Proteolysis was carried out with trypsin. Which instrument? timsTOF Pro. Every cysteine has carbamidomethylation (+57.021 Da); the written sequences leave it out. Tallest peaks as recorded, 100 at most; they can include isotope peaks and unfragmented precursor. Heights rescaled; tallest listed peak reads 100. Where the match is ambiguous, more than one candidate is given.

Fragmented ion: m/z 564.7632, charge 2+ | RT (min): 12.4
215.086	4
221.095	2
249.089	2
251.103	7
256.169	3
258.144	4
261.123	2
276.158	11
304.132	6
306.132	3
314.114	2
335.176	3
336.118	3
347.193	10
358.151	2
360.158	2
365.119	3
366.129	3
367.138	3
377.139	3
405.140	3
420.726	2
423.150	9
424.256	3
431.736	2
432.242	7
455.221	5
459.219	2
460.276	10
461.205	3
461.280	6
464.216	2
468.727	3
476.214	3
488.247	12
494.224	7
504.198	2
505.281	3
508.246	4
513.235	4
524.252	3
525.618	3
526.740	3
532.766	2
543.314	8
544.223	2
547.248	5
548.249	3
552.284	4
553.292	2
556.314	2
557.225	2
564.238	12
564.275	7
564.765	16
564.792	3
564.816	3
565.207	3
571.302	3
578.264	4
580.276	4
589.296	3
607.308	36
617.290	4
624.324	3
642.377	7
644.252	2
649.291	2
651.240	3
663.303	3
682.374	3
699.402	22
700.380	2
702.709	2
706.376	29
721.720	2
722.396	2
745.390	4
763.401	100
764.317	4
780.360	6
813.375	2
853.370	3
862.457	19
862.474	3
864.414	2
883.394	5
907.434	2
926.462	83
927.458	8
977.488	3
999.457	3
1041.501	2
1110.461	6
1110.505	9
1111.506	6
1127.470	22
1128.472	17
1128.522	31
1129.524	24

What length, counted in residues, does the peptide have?
10 residues long.

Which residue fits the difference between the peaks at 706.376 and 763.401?
A residue mass of 57.021, that of glycine (G), matches the observed gap of 57.025.

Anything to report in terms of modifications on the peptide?
Yes. The peptide carries the following: oxidation on M6.

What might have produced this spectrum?
SDYGVM(ox)LAEK
How sure: 99%
Also possible: none found

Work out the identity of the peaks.
276.158,y2
347.193,y3
460.276,y4
607.308,y5
706.376,y6
763.401,y7
926.462,y8
1041.501,y9
366.129,b3
423.150,b4
853.370,b8
258.144,y2-H2O
543.314,y5-CH4SO
589.296,y5-H2O
642.377,y6-CH4SO
699.402,y7-CH4SO
745.390,y7-H2O
455.221,y8-NH3²⁺
977.488,y9-CH4SO
405.140,b4-H2O
504.198,b5-H2O
651.240,b6-H2O
764.317,b7-H2O
532.766,p-CH4SO²⁺
564.765,p²⁺
1128.522,p
304.132,GVM(ox) internal
336.118,DYG internal
461.205,M(ox)LAE internal
461.280,y4 M+1
927.458,y8 M+1
1129.524,p M+1

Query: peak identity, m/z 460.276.
The signal at m/z 460.276 is annotated y4: the last 4 residues (LAEK), charge 1+.

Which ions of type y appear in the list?
y2, y3, y4, y5, y6, y7, y8 and y9.

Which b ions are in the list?
b3, b4 and b8.

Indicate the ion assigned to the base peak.
You are looking at y7 at m/z 763.401, which corresponds to the last 7 residues (GVMLAEK), charge 1+.